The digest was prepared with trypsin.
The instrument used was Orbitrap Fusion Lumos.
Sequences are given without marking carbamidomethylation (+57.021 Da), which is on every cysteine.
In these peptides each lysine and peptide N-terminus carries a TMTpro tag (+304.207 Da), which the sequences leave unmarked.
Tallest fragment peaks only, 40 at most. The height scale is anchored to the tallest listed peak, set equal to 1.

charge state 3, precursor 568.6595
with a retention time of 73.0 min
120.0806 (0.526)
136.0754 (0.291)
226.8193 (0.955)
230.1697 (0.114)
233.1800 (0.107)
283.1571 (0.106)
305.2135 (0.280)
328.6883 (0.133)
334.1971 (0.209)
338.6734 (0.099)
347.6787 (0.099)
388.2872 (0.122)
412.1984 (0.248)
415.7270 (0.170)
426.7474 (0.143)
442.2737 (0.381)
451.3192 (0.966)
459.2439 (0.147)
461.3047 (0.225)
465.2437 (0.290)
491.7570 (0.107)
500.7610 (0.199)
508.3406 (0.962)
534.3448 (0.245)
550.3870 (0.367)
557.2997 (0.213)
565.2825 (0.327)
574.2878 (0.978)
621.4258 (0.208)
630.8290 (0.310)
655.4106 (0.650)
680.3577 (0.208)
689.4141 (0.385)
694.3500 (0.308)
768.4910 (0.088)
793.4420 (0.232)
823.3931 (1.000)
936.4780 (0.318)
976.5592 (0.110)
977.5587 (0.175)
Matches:
  CTQELLFGK - near certain, 99%
Calculated mass: 1702.9573 Da; Backbone bonds with an ion: 7 of 8; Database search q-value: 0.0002; Precursor neutral mass: 1702.957 Da; Residues whose order the peaks leave open: T2-Q3
Labelled peaks:
451.3192,y1
508.3406,y2
655.4106,y3
768.4910,y4
465.2437,b1
694.3500,b3
823.3931,b4
936.4780,b5
120.0806,imm F
305.2135,whole tag